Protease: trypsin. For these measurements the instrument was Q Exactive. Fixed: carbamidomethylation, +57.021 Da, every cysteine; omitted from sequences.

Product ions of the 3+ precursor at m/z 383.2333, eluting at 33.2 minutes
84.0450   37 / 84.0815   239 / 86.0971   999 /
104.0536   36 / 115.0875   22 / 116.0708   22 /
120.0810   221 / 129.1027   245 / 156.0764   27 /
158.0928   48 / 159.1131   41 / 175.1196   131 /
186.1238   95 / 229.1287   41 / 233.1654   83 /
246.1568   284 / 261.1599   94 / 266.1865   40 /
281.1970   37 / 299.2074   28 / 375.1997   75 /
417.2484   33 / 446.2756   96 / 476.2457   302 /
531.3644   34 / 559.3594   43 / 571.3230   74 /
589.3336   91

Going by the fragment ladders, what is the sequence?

Since the precursor at m/z 383.2333 has charge 3+, its neutral mass is 1146.678 Da.

Take water plus a proton (19.018) as the start and read the y series from the C-terminus:
y1 175.1196: +156.1018 = R
y2 246.1568: +71.0372 = A
y3 375.1997: +129.0429 = E
y4 476.2457: +101.0460 = T
y5 589.3336: +113.0879 = L/I
Subtracting the last y ion from MH+: 558.35 = unidentified residues

b ions, from the N-terminus, starting at a proton (1.007):
b2 186.1238: +185.1165 = perhaps G + K (order unknown)
b3 299.2074: +113.0836 = L/I
b4 446.2756: +147.0682 = F
b5 559.3594: +113.0838 = L/I

These steps get as far as {185.1165}LFLLTEAR, leaving the gaps open. Read L as L or I.

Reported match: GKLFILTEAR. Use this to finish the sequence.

185.1165 = GK (calculated 185.116)
Total: 1146.676 Da calculated, 1146.678 Da from the precursor.

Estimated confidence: very high, 99%
Fragment matches:
Imm-E-H2O	84.0450
Imm-K-NH3	84.0815
Imm-L/I	86.0971
Imm-F	120.0810
y1-NH3	158.0928
y1	175.1196
b2	186.1238
y2-NH3	229.1287
LF-CO internal	233.1654
y2	246.1568
LF internal	261.1599
b3-H2O	281.1970
b3	299.2074
y3	375.1997
b4	446.2756
y4	476.2457
a5	531.3644
b5	559.3594
y5-H2O	571.3230
y5	589.3336